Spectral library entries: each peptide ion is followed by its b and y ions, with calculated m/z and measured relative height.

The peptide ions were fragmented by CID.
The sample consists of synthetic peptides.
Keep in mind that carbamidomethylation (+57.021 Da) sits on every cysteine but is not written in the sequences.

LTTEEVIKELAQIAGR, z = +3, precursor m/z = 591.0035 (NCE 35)
1. 215.139=5 = b2+
2. 232.140=8 = y2+
3. 272.664=2 = y5++
4. 303.178=21 = y3+
5. 308.182=3 = y6++
6. 416.262=20 = y4+
7. 445.229=2 = b4+
8. 493.293=11 = y9++
9. 522.285=9 = b9++
10. 544.320=30 = y5+
11. 549.835=8 = y10++
12. 574.272=4 = b5+
13. 578.827=100 = b10++
14. 599.369=2 = y11++
15. 614.345=11 = b11++
16. 615.357=23 = y6+
17. 663.891=12 = y12++
18. 673.340=4 = b6+
19. 678.374=22 = b12++
20. 728.441=10 = y7+
21. 734.917=28 = b13++
22. 770.435=27 = b14++
23. 778.936=36 = y14++
24. 786.424=9 = b7+
25. 829.460=8 = y15++
26. 857.484=3 = y8+
27. 914.519=1 = b8+
28. 1043.562=7 = b9+
29. 1156.646=2 = b10+
30. 1227.683=2 = b11+

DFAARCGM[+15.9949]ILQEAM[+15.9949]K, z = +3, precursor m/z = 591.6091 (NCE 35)
1. 183.096=1 = y3++
2. 247.618=1 = y4++
3. 263.103=10 = b2+
4. 294.148=1 = y2+
5. 311.647=2 = y5++
6. 334.140=6 = b3+
7. 361.158=2 = b6++
8. 365.185=4 = y3+
9. 368.189=4 = y6++
10. 389.669=3 = b7++
11. 405.177=3 = b4+
12. 424.731=3 = y7++
13. 463.186=14 = b8++
14. 494.228=7 = y4+
15. 498.249=4 = y8++
16. 519.728=29 = b9++
17. 526.759=9 = y9++
18. 561.278=7 = b5+
19. 576.270=26 = b10++
20. 606.775=4 = y10++
21. 622.286=25 = y5+
22. 640.300=5 = b11++
23. 684.825=8 = y11++
24. 704.821=8 = b12++
25. 720.344=31 = y12++
26. 721.309=8 = b6+
27. 735.371=16 = y6+
28. 740.340=6 = b13++
29. 755.862=100 = y13++
30. 778.330=6 = b7+
31. 813.857=16 = b14++
32. 829.397=2 = y14++
33. 848.455=6 = y7+
34. 925.365=4 = b8+
35. 995.490=2 = y8+
36. 1038.450=5 = b9+

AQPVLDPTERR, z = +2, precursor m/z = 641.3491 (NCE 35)
1. 200.103=2 = b2+
2. 329.685=16 = y5++
3. 331.220=12 = y2+
4. 396.224=4 = b4+
5. 443.741=1 = y7++
6. 509.308=5 = b5+
7. 541.801=45 = y9++
8. 624.335=26 = b6+
9. 658.363=100 = y5+
10. 773.390=4 = y6+
11. 886.474=2 = y7+
12. 951.478=5 = b9+
13. 1082.595=6 = y9+
14. 1107.579=4 = b10+

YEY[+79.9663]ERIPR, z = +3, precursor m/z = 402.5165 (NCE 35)
1. 271.182=3 = y4++
2. 272.172=6 = y2+
3. 293.113=10 = b2+
4. 335.703=5 = y5++
5. 385.256=4 = y3+
6. 457.218=100 = y6++
7. 521.740=60 = y7++

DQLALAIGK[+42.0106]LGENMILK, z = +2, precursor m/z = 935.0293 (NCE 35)
1. 357.177=4 = b3+
2. 373.281=5 = y3+
3. 428.214=5 = b4+
4. 504.321=8 = y4+
5. 541.298=8 = b5+
6. 561.830=1 = b11++
7. 612.335=27 = b6+
8. 618.364=16 = y5+
9. 626.351=1 = b12++
10. 683.372=3 = b13++
11. 721.426=2 = y13++
12. 725.419=34 = b7+
13. 747.407=20 = y6+
14. 748.893=6 = b14++
15. 756.945=4 = y14++
16. 782.441=15 = b8+
17. 804.428=80 = y7+
18. 805.435=28 = b15++
19. 813.487=4 = y15++
20. 861.977=6 = b16++
21. 877.516=23 = y16++
22. 917.512=64 = y8+
23. 952.546=24 = b9+
24. 1065.630=54 = b10+
25. 1087.618=29 = y9+
26. 1122.652=15 = b11+
27. 1144.639=100 = y10+
28. 1251.694=13 = b12+
29. 1257.724=31 = y11+
30. 1328.761=27 = y12+
31. 1365.737=7 = b13+
32. 1441.845=10 = y13+
33. 1496.778=12 = b14+
34. 1512.882=4 = y14+
35. 1609.862=22 = b15+
36. 1625.966=2 = y15+
37. 1722.946=15 = b16+

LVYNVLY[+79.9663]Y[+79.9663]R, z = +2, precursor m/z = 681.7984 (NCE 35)
1. 213.160=3 = b2+
2. 376.223=4 = b3+
3. 418.149=7 = y2+
4. 437.169=1 = y5++
5. 490.266=10 = b4+
6. 494.190=1 = y6++
7. 575.722=75 = y7++
8. 589.334=33 = b5+
9. 625.256=7 = y8++
10. 661.178=33 = y3+
11. 702.419=8 = b6+
12. 774.262=100 = y4+
13. 873.331=24 = y5+
14. 945.448=4 = b7+
15. 987.374=25 = y6+
16. 1150.437=26 = y7+
17. 1188.478=2 = b8+

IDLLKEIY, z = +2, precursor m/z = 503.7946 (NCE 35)
1. 182.081=42 = y1+
2. 229.118=28 = b2+
3. 295.165=5 = y2+
4. 342.202=18 = b3+
5. 389.739=14 = y6++
6. 413.258=8 = b7++
7. 424.208=2 = y3+
8. 447.253=3 = y7++
9. 455.286=12 = b4+
10. 552.303=30 = y4+
11. 583.381=2 = b5+
12. 665.387=33 = y5+
13. 712.424=10 = b6+
14. 778.471=64 = y6+
15. 825.508=100 = b7+
16. 893.498=12 = y7+

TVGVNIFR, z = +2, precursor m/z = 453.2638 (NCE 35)
1. 175.119=3 = y1+
2. 201.123=27 = b2+
3. 258.145=3 = b3+
4. 322.187=4 = y2+
5. 353.206=2 = y6++
6. 357.213=8 = b4+
7. 402.740=4 = y7++
8. 435.271=16 = y3+
9. 471.256=2 = b5+
10. 549.314=14 = y4+
11. 584.340=2 = b6+
12. 648.383=3 = y5+
13. 705.404=100 = y6+

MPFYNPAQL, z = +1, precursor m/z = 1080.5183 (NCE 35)
1. 376.169=6 = b3+
2. 428.250=39 = y4+
3. 539.232=5 = b4+
4. 542.293=21 = y5+
5. 653.275=88 = b5+
6. 705.357=9 = y6+
7. 750.328=5 = b6+
8. 821.365=28 = b7+
9. 852.425=4 = y7+
10. 949.424=100 = b8+

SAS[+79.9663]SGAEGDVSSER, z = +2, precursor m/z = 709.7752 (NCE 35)
1. 304.162=4 = y2+
2. 326.075=5 = b3+
3. 391.194=19 = y3+
4. 413.107=2 = b4+
5. 475.215=3 = y9++
6. 478.226=78 = y4+
7. 541.165=2 = b6+
8. 547.241=5 = y11++
9. 577.294=34 = y5+
10. 630.741=22 = y12++
11. 666.259=2 = y13++
12. 670.208=12 = b7+
13. 692.321=48 = y6+
14. 727.229=2 = b8+
15. 749.342=100 = y7+
16. 842.256=12 = b9+
17. 878.385=60 = y8+
18. 941.325=7 = b10+
19. 949.422=20 = y9+
20. 1006.444=25 = y10+
21. 1028.357=3 = b11+
22. 1093.476=18 = y11+
23. 1115.389=1 = b12+
24. 1244.431=3 = b13+
25. 1260.474=3 = y12+

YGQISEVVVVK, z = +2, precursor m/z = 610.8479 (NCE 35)
1. 221.092=4 = b2+
2. 246.181=6 = y2+
3. 345.250=12 = y3+
4. 349.151=38 = b3+
5. 380.234=1 = y7++
6. 444.318=14 = y4+
7. 462.235=21 = b4+
8. 500.806=13 = y9++
9. 543.386=10 = y5+
10. 549.267=4 = b5+
11. 672.429=18 = y6+
12. 678.309=3 = b6+
13. 759.461=100 = y7+
14. 777.378=6 = b7+
15. 872.545=53 = y8+
16. 876.446=9 = b8+
17. 975.515=9 = b9+
18. 1000.604=4 = y9+
19. 1057.625=7 = y10+
20. 1074.583=8 = b10+

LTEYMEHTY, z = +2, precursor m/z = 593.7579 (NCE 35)
1. 182.081=5 = y1+
2. 215.139=25 = b2+
3. 283.129=8 = y2+
4. 340.639=3 = y5++
5. 344.182=8 = b3+
6. 420.188=17 = y3+
7. 452.697=12 = b7++
8. 486.692=6 = y7++
9. 503.221=14 = b8++
10. 507.245=11 = b4+
11. 537.216=12 = y8++
12. 549.230=29 = y4+
13. 638.285=8 = b5+
14. 680.271=41 = y5+
15. 767.328=7 = b6+
16. 843.334=61 = y6+
17. 904.387=8 = b7+
18. 972.377=100 = y7+
19. 1005.435=11 = b8+
20. 1073.424=15 = y8+

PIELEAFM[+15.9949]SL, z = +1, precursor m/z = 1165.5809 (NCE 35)
1. 366.169=4 = y3+
2. 453.271=16 = b4+
3. 513.238=2 = y4+
4. 582.313=31 = b5+
5. 584.275=4 = y5+
6. 653.350=56 = b6+
7. 713.317=12 = y6+
8. 800.419=100 = b7+
9. 826.401=26 = y7+
10. 947.454=94 = b8+
11. 955.444=9 = y8+
12. 1034.486=91 = b9+
13. 1068.528=10 = y9+

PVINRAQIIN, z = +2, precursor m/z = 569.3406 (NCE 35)
1. 197.128=5 = b2+
2. 246.145=9 = y2+
3. 310.213=4 = b3+
4. 326.200=3 = b6++
5. 357.716=2 = y6++
6. 359.229=5 = y3+
7. 390.230=20 = b7++
8. 414.738=2 = y7++
9. 424.255=5 = b4+
10. 446.772=100 = b8++
11. 471.280=7 = y8++
12. 487.287=9 = y4+
13. 503.314=45 = b9++
14. 520.814=10 = y9++
15. 558.325=20 = y5+
16. 580.357=8 = b5+
17. 651.394=16 = b6+
18. 779.452=32 = b7+
19. 828.469=8 = y7+
20. 892.536=38 = b8+
21. 941.553=14 = y8+
22. 1005.620=10 = b9+
23. 1040.621=1 = y9+